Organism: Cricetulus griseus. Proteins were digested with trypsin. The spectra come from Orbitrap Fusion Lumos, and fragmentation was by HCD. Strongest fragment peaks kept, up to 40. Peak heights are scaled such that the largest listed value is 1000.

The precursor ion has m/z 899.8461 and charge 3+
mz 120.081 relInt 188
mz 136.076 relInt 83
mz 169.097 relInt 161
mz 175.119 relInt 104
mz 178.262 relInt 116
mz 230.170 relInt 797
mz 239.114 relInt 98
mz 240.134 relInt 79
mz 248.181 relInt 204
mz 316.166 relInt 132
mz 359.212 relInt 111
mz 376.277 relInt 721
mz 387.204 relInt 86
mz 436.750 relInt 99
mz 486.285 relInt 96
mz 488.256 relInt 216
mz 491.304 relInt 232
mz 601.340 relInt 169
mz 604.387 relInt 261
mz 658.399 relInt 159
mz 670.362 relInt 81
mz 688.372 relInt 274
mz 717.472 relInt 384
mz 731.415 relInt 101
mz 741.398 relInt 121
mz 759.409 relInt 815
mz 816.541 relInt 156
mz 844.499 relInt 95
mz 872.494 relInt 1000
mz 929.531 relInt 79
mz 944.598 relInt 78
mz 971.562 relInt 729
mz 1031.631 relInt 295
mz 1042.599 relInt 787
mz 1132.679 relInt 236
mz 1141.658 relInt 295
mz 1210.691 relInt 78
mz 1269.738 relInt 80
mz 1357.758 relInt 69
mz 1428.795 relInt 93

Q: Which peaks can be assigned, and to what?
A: imm F 120.081, AP internal 169.097, whole tag 230.170, HT internal 239.114, APA internal 240.134, PAF internal 316.166, b1 359.212, y1 376.277, APAF internal 387.204, b2 488.256, y2 491.304, b3 601.340, y3 604.387, b4-H2O 670.362, b4 688.372, y4 717.472, a5 731.415, b5-H2O 741.398, b5 759.409, y5 816.541, a6 844.499, b6 872.494, y6 944.598, b7 971.562, y7 1031.631, b8 1042.599, y8 1132.679, b10 1210.691, y9 1269.738, b11 1357.758, b12 1428.795

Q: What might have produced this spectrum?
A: [+229.1629]-EELSALVAPAFAHTSQVLIDK[+229.1629] (high)

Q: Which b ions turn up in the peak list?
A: b1, b2, b3, b4, b5, b6, b7, b8, b10, b11 and b12.

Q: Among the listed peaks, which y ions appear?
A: y1, y2, y3, y4, y5, y6, y7, y8 and y9.